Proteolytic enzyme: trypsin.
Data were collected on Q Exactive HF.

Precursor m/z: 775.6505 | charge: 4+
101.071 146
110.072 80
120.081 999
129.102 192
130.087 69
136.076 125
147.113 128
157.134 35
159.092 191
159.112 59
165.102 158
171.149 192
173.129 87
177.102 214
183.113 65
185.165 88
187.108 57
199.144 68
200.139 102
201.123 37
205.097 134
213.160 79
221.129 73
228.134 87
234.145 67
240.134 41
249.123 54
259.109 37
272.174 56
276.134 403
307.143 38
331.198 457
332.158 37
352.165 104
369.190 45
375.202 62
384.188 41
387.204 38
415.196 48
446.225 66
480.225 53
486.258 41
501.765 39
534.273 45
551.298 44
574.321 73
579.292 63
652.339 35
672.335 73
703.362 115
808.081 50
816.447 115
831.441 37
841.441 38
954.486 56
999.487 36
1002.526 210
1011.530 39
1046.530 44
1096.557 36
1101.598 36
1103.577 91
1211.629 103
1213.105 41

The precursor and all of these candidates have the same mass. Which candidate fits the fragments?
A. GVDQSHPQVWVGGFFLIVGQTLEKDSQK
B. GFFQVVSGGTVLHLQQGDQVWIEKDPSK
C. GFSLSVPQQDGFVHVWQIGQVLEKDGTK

B, sequence GFFQVVSGGTVLHLQQGDQVWIEKDPSK. Matched ions (b and y): 1 for A, 18 for B and 2 for C.

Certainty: near certain
What each peak is: 101.071 is immonium Q; 110.072 is immonium H; 120.081 is immonium F; 129.102 is y1-H2O; 130.087 is y1-NH3; 147.113 is y1; 159.092 is immonium W; 159.112 is internal VS-CO; 171.149 is internal VV-CO; 173.129 is internal TV-CO; 177.102 is a2; 183.113 is internal TV-H2O; 185.165 is internal VL-CO; 187.108 is internal VS; 199.144 is internal VV; 200.139 is internal QV-CO; 201.123 is internal TV; 205.097 is b2; 213.160 is internal VL; 228.134 is internal QV; 234.145 is y2; 276.134 is internal FQ; 331.198 is y3; 352.165 is b3; 375.202 is internal FQV; 446.225 is y4; 480.225 is b4; 486.258 is internal IEKD; 501.765 is y8++; 551.298 is y9++; 574.321 is y5; 579.292 is b5; 703.362 is y6; 808.081 is y22+++; 816.447 is y7; 841.441 is b16-NH3++; 954.486 is y16++; 1002.526 is y8; 1101.598 is y9; 1211.629 is y22++